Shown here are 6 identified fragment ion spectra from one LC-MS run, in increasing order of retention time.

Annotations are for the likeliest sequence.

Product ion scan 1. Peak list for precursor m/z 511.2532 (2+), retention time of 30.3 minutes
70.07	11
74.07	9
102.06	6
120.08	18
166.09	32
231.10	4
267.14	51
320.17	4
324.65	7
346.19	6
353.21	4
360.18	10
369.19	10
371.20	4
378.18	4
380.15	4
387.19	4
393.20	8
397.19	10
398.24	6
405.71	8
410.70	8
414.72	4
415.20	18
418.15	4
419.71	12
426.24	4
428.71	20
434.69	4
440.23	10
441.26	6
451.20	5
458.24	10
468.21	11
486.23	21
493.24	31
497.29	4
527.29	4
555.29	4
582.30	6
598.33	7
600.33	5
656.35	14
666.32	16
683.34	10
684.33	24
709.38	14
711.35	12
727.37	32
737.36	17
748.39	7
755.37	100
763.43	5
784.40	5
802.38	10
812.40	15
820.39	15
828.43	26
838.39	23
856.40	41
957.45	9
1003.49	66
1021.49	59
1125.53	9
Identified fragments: 166.09 y1; 267.14 y2; 415.20 b3; 486.23 b4; 684.33 b6; 755.37 b7; 378.18 b7++; 856.40 b8; 428.71 b8++; 320.17 y3-H2O; 397.19 b3-H2O; 666.32 b6-H2O; 737.36 b7-H2O; 369.19 b7-H2O++; 838.39 b8-H2O; 419.71 b8-H2O++; 231.10 a2; 458.24 a4; 828.43 a8; 1021.49 precursor
Peptide matches:
1) EERAPTATF, near certain, 99%

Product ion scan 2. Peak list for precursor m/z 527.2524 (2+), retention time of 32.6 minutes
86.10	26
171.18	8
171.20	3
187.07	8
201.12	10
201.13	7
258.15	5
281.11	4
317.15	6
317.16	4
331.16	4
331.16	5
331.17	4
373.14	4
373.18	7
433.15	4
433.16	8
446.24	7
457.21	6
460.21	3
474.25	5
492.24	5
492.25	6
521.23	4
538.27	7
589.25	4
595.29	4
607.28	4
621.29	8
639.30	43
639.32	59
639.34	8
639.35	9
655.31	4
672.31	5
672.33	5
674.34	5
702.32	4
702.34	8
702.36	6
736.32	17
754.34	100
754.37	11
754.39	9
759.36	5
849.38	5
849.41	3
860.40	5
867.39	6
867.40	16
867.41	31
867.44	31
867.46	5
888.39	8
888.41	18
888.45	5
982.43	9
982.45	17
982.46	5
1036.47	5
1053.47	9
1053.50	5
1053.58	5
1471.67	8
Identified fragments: 538.27 y4; 639.30 y5; 754.34 y6; 867.41 y7; 982.45 y8; 187.07 b2; 672.33 b6; 759.36 b7; 888.41 b8; 521.23 y4-NH3; 621.29 y5-H2O; 736.32 y6-H2O; 849.41 y7-H2O; 655.31 b6-NH3; 258.15 internal TR; 373.18 internal DTR; 460.21 internal DTRS; 86.10 imm. L/I
Peptide matches:
1) ADIDTRSEF, very likely, 90%

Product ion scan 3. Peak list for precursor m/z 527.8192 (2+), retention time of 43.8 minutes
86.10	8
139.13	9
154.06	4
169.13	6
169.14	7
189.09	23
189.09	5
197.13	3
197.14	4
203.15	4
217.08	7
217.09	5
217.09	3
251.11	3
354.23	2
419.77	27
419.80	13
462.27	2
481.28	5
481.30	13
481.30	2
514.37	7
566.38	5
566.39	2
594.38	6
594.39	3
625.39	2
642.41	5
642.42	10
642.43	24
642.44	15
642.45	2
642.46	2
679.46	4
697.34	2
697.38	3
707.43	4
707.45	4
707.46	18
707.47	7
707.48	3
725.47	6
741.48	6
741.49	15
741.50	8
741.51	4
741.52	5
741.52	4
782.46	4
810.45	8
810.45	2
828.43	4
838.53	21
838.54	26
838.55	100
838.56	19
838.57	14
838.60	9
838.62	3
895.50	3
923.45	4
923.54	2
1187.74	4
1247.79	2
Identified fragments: 514.37 y4; 642.43 y5; 741.50 y6; 838.55 y7; 217.08 b2; 810.45 b7; 462.27 b8++; 189.09 a2; 707.46 internal PVQRIL
Peptide matches:
1) SEPVQRILI, near certain, 99%

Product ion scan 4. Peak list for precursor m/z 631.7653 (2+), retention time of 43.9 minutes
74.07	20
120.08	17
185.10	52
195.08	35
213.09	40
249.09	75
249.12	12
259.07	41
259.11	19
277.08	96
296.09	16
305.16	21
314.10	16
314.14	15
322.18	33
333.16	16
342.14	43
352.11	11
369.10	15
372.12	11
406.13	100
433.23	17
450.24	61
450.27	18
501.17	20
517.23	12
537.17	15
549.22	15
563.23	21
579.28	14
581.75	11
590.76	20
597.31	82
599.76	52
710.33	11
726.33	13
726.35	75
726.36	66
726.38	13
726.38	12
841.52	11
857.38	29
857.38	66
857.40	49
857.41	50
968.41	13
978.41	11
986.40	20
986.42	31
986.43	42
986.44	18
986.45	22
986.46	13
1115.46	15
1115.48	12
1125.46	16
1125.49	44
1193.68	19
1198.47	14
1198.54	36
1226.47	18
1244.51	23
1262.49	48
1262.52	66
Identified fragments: 322.18 y2; 450.24 y3; 597.31 y4; 726.36 y5; 857.40 y6; 986.44 y7; 1115.48 y8; 277.08 b2; 406.13 b3; 537.17 b4; 549.22 b8++; 305.16 y2-NH3; 968.41 y7-H2O; 213.09 b2-CH4SO; 259.07 b2-H2O; 249.09 a2; 599.76 precursor-CH4SO++; 1262.52 precursor; 120.08 imm. F
Peptide matches:
1) M(ox)EEMEFQRF, near certain, 99%

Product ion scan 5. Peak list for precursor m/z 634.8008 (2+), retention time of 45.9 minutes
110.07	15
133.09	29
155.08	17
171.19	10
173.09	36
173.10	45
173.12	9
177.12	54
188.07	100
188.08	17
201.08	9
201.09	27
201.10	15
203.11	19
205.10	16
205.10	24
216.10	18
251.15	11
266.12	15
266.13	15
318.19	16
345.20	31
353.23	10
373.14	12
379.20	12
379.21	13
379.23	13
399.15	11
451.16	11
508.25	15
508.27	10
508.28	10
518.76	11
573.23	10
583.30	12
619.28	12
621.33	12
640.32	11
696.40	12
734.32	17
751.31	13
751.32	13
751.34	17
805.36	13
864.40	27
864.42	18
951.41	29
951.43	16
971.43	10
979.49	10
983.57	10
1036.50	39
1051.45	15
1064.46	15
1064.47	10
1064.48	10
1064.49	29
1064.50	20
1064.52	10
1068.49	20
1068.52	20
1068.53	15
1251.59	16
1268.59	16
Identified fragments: 205.10 y1; 583.30 y4; 1068.52 y8; 201.09 b2; 573.23 b5; 951.41 b8; 1064.50 b9; 173.09 a2; 1036.50 a9; 1268.59 precursor
Peptide matches:
1) AENEELHQLW, very likely, 90%

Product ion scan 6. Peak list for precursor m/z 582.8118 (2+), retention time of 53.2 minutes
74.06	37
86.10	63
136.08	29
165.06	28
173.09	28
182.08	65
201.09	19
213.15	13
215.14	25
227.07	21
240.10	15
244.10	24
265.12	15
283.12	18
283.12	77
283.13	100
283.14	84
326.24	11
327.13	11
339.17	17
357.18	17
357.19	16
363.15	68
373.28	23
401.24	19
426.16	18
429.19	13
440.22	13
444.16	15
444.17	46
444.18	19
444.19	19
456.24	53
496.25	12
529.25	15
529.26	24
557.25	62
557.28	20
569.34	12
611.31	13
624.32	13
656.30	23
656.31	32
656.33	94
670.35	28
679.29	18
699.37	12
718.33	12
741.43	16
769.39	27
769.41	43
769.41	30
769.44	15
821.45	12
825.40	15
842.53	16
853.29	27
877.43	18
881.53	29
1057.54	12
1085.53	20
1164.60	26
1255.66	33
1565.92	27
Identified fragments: 182.08 y1; 283.13 y2; 201.09 b2; 444.17 b4; 557.25 b5; 656.33 b6; 769.41 b7; 265.12 y2-H2O; 426.16 b4-H2O; 173.09 a2; 357.18 internal QDI; 456.24 internal QDIV; 136.08 imm. Y
Peptide matches:
1) AEQDIVIITY, near certain, 99%

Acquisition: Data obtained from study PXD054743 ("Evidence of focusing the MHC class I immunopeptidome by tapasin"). The sample under study is from Homo sapiens. The study asks whether the peptide-editing chaperone tapasin focuses the MHC class I peptide repertoire toward high-affinity ligands. MHC class I peptides were eluted from 721.220 cells engineered to express tapasin and one of three closely related allomorphs: HLA-B*44:02 (tapasin dependent), HLA-B*44:05 (tapasin independent) or HLA-B*44:05 W147A (tapasin dependent). The peptides of each line were fractionated into pools and analysed by mass spectrometry. Sample details: strain: LCL 721.220; material: B-lymphoblast cell line; genotype: HLA-B*44:05 with tapasin; extract: MHC class I immunoaffinity purified peptides, acid eluted; fraction: 1. There was no protease digestion in this experiment. The spectra were recorded on TripleTOF 5600.